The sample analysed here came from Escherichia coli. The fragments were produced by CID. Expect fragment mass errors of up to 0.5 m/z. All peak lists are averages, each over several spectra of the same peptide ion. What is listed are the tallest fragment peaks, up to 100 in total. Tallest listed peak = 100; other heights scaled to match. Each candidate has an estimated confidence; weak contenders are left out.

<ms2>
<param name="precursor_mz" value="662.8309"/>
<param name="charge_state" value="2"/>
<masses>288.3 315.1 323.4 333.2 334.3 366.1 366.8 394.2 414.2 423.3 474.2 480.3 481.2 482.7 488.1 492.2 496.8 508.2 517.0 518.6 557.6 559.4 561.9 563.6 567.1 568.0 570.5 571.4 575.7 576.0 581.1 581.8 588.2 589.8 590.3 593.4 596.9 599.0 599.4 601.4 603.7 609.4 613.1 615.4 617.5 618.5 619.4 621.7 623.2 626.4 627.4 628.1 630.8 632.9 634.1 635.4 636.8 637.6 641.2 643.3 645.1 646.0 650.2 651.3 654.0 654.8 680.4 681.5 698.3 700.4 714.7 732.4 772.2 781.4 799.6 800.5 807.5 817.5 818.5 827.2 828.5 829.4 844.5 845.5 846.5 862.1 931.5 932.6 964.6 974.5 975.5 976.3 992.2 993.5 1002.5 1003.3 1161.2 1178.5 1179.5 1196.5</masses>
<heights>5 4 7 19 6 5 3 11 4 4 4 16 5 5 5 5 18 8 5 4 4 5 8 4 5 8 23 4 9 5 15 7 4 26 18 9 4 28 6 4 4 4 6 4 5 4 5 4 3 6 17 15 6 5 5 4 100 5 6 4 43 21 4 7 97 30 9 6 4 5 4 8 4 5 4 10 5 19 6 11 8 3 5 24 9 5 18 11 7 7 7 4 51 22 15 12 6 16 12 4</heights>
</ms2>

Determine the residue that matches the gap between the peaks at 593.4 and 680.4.
Observed difference: 87.0. Matching residue: serine (S). Residue mass: 87.0.

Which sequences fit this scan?
AGGHANHSLFWK 99%

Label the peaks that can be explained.
ion	m/z
y2	333.2
a5	366.1
b5	394.2
y3	480.3
y3 iso1	481.2
b10^2	496.8
b6	508.2
y9^2	570.5
b11^2 or y10-H2O^2	589.8
y4	593.4
y10^2	599.0
y11^2 or b7-H2O	627.4
b7	645.1
b7 iso1	646.0
p-H2O^2	654.0
y5	680.4
b8	732.4
y6-NH3	800.5
y6	817.5
y6 iso1	818.5
b9	845.5
b9 iso1	846.5
y7	931.5
y7 iso1	932.6
b10-H2O	974.5
b10-NH3	975.5
b10	992.2
y8	1002.5
b11	1178.5
b11 iso1	1179.5